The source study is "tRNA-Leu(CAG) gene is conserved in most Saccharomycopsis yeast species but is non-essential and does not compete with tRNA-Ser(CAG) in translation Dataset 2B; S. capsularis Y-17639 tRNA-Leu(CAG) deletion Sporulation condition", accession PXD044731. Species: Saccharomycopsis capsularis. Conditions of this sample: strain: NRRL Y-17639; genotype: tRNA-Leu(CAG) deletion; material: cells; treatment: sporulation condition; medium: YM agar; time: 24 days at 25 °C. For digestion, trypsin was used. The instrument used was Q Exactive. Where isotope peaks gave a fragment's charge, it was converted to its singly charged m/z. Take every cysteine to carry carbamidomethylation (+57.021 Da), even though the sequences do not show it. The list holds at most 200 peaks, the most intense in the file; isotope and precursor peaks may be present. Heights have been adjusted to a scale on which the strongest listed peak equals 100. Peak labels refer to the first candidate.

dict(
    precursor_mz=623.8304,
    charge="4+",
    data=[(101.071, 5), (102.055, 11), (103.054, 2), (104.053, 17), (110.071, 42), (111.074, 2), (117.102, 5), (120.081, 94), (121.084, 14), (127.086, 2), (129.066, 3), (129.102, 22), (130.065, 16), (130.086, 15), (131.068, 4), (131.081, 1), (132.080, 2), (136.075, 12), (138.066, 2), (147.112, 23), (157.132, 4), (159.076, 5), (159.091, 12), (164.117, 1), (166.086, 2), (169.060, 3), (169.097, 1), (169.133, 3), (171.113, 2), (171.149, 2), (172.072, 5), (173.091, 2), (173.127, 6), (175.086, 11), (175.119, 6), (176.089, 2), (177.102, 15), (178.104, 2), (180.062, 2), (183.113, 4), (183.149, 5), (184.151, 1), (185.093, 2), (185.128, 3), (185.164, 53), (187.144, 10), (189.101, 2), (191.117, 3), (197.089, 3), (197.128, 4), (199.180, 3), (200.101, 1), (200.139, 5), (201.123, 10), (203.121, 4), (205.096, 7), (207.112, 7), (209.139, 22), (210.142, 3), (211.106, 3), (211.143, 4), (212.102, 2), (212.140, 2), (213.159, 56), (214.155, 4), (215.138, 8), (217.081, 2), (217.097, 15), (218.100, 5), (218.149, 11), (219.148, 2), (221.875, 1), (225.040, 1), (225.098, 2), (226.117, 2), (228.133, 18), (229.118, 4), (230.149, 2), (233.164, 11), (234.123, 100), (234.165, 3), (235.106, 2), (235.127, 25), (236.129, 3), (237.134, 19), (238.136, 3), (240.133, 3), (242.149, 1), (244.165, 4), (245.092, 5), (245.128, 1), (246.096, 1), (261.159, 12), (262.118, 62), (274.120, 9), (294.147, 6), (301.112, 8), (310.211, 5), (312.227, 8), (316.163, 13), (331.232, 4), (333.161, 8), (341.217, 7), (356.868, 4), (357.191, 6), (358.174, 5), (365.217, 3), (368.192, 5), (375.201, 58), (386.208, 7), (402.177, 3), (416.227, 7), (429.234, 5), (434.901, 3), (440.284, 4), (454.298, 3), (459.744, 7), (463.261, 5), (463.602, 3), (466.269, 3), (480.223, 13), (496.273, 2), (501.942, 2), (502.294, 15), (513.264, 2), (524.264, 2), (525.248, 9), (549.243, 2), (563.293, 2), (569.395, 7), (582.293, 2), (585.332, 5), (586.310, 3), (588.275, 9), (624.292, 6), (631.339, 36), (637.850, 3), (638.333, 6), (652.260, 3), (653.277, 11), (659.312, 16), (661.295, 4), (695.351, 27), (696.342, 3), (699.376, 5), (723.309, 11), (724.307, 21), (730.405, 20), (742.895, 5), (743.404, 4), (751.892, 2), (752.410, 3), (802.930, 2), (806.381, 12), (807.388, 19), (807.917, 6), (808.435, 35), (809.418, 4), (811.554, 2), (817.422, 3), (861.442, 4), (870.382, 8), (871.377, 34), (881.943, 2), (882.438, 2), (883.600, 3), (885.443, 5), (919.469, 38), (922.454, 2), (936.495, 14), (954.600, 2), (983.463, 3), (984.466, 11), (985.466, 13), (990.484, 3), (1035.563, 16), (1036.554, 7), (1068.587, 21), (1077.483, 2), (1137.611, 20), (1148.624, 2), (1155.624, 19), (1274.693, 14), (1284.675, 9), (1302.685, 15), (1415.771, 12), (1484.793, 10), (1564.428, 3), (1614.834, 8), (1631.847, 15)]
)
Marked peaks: none made
Best match: not identified
Observed mass: 2491.292 Da